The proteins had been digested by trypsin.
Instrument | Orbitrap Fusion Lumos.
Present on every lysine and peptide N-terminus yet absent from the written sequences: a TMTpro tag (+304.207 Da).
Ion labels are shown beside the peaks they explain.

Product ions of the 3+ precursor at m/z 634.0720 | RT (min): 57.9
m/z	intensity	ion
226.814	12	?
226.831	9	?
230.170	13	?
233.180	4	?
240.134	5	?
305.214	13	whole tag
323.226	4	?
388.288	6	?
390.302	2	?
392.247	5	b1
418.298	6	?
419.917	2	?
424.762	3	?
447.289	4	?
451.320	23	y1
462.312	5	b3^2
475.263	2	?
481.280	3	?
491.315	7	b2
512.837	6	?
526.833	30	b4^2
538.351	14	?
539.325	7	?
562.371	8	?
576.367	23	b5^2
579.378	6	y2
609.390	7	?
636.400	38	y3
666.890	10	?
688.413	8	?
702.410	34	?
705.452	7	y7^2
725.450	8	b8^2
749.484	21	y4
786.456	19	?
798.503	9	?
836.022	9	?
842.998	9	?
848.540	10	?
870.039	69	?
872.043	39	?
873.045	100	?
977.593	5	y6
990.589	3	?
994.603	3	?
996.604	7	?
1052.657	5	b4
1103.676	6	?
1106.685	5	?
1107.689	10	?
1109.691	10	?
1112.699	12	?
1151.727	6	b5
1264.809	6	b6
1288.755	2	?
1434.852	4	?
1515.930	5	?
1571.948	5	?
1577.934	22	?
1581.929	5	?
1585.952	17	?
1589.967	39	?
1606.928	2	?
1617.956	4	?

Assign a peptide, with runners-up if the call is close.
SVKEVIGQK (high, 99%)

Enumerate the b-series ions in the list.
b1, b2, b3, b4, b5, b6 and b8.

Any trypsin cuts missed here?
1 left uncut: after K3.

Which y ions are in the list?
y1, y2, y3, y4, y6 and y7.

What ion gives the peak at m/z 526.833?
The annotation at m/z 526.833 is b4^2, which stands for the first 4 residues (SVKE), charge 2+.